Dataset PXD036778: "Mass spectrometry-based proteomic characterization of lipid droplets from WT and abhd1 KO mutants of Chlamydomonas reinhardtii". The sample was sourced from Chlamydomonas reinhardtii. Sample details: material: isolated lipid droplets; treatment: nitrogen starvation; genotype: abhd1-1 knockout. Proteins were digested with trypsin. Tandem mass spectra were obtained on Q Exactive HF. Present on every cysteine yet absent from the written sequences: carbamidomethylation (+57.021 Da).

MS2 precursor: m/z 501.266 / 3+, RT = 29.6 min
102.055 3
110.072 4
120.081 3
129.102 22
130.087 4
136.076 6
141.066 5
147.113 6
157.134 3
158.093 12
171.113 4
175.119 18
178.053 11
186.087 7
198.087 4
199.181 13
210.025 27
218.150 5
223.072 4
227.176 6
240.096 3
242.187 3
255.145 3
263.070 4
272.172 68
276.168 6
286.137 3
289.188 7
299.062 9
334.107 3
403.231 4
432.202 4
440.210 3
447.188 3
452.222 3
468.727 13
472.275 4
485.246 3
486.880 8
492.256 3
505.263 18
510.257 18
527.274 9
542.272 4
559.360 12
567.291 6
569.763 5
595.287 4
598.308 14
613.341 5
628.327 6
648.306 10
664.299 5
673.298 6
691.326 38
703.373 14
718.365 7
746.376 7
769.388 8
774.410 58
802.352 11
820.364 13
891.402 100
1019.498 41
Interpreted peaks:
ion	m/z
y1	147.113
y2	218.150
y3	289.188
y5	505.263
y7	691.326
y8	820.364
y9	891.402
y10	1019.498
y10++	510.257
b2	186.087
y1-H2O	129.102
y1-NH3	130.087
y8-H2O	802.352
b3-NH3	240.096
b12-H2O++	598.308
a2	158.093
Imm-E	102.055
Potential peptides: {"NAAIIKAEGESEAAK": "99%"}
Modified residues: none; Formula: C63H108N18O24; Bonds covered: 9 of 14; Protein: Prohibitin (CHLRE_12g519350v5, A8J633); Protein positions: 216-230; Taxon: Chlamydomonas reinhardtii